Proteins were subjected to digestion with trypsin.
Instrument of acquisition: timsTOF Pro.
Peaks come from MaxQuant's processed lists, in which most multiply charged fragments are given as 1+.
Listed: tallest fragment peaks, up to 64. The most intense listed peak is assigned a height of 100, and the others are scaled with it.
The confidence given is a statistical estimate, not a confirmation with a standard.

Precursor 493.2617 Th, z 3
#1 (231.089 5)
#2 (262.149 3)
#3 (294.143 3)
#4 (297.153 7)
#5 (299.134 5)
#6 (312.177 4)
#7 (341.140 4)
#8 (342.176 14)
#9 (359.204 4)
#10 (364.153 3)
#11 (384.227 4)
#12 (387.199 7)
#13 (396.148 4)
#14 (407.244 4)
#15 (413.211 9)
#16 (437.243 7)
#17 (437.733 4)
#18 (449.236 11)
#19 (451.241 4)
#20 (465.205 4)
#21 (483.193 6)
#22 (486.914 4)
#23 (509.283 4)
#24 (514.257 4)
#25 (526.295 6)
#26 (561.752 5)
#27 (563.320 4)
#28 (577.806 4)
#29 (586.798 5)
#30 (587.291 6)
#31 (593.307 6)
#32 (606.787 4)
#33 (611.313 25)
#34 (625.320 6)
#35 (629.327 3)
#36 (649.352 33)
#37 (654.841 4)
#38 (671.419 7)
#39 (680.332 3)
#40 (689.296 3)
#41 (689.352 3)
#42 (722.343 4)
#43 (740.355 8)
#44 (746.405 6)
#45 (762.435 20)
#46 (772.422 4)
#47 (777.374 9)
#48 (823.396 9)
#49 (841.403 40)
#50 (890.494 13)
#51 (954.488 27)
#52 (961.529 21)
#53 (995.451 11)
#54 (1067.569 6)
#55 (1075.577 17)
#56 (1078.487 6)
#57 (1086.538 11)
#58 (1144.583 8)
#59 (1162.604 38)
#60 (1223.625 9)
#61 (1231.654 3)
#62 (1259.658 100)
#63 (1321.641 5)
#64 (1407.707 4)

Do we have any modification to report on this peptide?
No, nothing to report.

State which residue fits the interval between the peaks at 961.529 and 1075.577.
The residue mass of asparagine (N) is 114.043, which matches the gap of 114.048.

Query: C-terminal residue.
The residue is arginine (R).

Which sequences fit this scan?
AFPSNAQLSLHHR
Est. probability: 99%
Other contenders: none

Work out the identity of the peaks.
internal PSN (299.134) | y2 (312.177) | y3 (449.236) | internal PSNAQL (611.313) | y5 (649.352) | y6 (762.435) | y7 (890.494) | y8 (961.529) | y9 (1075.577) | y10 (1162.604) | y11 (1259.658)

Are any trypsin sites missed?
Zero.

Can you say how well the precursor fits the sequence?
Theory gives m/z 493.2601; the error is then +3.2 ppm.